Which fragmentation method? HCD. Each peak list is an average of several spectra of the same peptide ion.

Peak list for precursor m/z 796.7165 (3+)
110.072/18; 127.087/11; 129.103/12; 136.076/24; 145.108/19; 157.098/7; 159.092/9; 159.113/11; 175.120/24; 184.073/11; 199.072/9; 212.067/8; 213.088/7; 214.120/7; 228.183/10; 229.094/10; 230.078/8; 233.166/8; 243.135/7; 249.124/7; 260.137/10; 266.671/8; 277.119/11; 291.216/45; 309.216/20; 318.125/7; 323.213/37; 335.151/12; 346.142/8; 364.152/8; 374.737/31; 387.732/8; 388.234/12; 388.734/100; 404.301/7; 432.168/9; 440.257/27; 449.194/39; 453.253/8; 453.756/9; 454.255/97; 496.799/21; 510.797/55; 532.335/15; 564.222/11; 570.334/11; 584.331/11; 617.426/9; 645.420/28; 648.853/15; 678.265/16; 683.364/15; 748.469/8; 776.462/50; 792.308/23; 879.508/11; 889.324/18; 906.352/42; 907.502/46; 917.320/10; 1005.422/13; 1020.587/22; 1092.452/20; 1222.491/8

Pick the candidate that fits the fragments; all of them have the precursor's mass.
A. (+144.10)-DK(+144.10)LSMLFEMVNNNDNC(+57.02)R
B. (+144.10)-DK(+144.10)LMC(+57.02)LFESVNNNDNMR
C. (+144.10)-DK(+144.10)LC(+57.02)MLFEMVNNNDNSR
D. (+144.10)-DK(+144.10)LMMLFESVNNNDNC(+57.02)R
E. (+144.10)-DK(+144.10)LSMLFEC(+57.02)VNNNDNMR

(D)

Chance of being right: 99%
Annotated peaks: 175.120 y1 +R, 335.151 y2 +C(+57.02), 449.194 y3 +N, 564.222 y4 +D, 678.265 y5 +N, 792.308 y6 +N, 906.352 y7 +N, 1005.422 y8 +V, 1092.452 y9 +S, 260.137 b1 +(+144.10)-D, 532.335 b2 +K(+144.10), 266.671 b2^2, 645.420 b3 +L, 323.213 b3^2, 776.462 b4 +M, 388.734 b4^2, 907.502 b5 +M, 454.255 b5^2, 1020.587 b6 +L, 510.797 b6^2, 584.331 b7^2 +F, 648.853 b8^2 +E, 318.125 y2-NH3, 432.168 y3-NH3, 889.324 y7-NH3, 683.364 b9-H2O^2, 617.426 a3, 748.469 a4, 879.508 a5, 214.120 internal VN, 229.094 internal NN, 230.078 internal ND, 249.124 internal FE-CO, 277.119 internal FE, 346.142 internal FES-H2O, 364.152 internal FES, 145.108 whole tag